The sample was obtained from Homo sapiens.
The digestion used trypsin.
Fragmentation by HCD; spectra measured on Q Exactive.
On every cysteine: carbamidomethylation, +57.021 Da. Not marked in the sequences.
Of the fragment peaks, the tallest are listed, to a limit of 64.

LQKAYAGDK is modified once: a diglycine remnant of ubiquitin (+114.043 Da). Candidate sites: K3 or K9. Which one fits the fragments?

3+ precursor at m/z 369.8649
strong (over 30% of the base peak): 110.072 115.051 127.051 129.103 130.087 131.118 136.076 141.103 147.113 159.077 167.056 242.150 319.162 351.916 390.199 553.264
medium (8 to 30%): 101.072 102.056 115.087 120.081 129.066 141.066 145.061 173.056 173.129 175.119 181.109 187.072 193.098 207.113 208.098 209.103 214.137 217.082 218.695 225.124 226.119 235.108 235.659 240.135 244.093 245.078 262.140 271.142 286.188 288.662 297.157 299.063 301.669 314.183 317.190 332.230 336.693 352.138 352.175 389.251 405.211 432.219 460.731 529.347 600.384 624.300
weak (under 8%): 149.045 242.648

It sits on K3: LQK(+114.04)AYAGDK. The site that agrees with y1 at 147.113, y3 at 319.162 and y4 at 390.199 is K3 and not K9.

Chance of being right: 0.99
Ion assignments: 101.072 (imm Q) | 129.103 (y1-H2O) | 130.087 (y1-NH3) | 136.076 (imm Y) | 147.113 (y1) | 225.124 (b2-NH3) | 242.150 (b2) | 242.648 (b3^2) | 244.093 (int. AGD) | 262.140 (y2) | 319.162 (y3) | 390.199 (y4) | 553.264 (y5) | 624.300 (y6)